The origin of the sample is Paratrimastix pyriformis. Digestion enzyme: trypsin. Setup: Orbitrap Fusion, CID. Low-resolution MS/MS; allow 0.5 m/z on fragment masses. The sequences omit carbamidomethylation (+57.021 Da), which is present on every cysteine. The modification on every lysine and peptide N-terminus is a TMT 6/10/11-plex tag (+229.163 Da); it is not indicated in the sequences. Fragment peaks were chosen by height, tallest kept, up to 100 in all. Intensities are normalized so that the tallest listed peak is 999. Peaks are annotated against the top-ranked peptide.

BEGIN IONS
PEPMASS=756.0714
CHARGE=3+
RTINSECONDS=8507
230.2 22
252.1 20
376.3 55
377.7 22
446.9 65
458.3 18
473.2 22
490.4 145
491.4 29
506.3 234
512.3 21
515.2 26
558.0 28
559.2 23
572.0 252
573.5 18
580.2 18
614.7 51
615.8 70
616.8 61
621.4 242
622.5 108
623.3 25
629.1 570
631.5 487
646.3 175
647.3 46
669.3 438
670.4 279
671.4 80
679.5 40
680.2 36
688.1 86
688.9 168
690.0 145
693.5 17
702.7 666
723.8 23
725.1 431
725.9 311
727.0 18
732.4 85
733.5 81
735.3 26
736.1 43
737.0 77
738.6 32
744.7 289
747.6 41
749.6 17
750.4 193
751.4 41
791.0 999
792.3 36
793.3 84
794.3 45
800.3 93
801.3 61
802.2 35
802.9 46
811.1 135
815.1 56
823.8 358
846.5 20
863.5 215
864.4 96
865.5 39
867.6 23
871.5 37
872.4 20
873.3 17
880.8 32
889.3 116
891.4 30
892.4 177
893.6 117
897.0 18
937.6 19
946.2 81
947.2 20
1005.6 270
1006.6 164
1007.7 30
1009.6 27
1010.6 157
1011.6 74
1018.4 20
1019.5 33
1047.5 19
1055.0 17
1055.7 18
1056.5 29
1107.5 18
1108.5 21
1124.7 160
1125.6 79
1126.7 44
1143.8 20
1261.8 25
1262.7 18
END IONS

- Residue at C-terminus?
  K (lysine).

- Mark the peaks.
  y1 +K 376.3
y2 +N 490.4
y3 +M 621.4
y4 +E 750.4
y5 +I 863.5
y6 +F 1010.6
y7 +N 1124.7
y8 2+ +H 631.5
y9 2+ +L 688.1
y11 2+ +FV 811.1
b4 646.3
b5 +F 793.3
b6 +V 892.4
b7 +L 1005.6
b8 2+ +H 572.0
b9 2+ +N 629.1
b10 2+ +F 702.7
b12 2+ +IE 823.8
b13 2+ +M 889.3
b14 2+ +N 946.2
y4-H2O 732.4
y2 isotope 491.4
y3 isotope 622.5
b4 isotope 647.3
y4 isotope 751.4
b5 isotope 794.3
y5 isotope 864.4
b6 isotope 893.6
b7 isotope 1006.6
y6 isotope 1011.6
y7 isotope 1125.6

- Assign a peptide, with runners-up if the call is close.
  DSVDFVLHNFIEMNK (prob. 99%)

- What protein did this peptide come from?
  Vacuolar protein sorting-associated protein 35 (PAPYR_12477, A0ABQ8U1U7), residues 190 to 204.